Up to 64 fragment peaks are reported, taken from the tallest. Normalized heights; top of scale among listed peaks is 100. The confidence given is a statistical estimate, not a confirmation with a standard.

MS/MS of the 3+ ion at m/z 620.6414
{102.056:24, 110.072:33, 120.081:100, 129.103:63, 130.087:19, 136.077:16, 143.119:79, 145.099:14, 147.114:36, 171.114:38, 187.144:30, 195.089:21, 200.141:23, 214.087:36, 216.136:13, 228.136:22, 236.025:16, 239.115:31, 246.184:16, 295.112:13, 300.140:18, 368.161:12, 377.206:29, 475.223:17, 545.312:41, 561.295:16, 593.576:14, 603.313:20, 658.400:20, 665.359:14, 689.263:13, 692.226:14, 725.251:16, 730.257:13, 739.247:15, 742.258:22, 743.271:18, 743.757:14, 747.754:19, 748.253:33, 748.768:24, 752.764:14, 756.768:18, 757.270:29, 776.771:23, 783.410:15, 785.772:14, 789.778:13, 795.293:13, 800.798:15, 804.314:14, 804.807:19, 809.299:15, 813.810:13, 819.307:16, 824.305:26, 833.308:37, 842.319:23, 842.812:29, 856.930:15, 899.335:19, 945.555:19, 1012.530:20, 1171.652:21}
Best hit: FM[+15.9949]EQHPETSVLPMAVK
Estimated probability: 99%
Mods: oxidation on M2; Formula: C82H130N20O25S2; Calculated monoisotopic mass: 1858.8957 Da; Intensity explained: 31%; Bonds covered: 8 of 15; Neutral mass: 1858.902 Da
Peak annotations:
| m/z | ion |
|---|---|
| 102.056 | imm(E) |
| 110.072 | imm(H) |
| 120.081 | imm(F) |
| 129.103 | y1-H2O+ |
| 130.087 | y1-NH3+ |
| 147.114 | y1+ |
| 246.184 | y2+ |
| 295.112 | b2+ |
| 300.140 | PMA internal |
| 545.312 | y5+ |
| 658.400 | y6+ |
| 689.263 | b5+ |
| 783.410 | y14++ |
| 856.930 | y15++ |
| 945.555 | y9+ |
| 1171.652 | y11+ |

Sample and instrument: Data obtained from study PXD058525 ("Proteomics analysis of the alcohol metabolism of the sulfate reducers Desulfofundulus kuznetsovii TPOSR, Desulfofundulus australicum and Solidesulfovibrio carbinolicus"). Sample conditions: material: cells; genotype: wild type; treatment: electron donor: methanol; dose: 20 mM; medium: sulfate basal medium with cobalt and vitamin B12; time: mid-exponential phase. The peptides result from digestion with trypsin. The measurements used Orbitrap Exploris 480 as the mass spectrometer and HCD for fragmentation.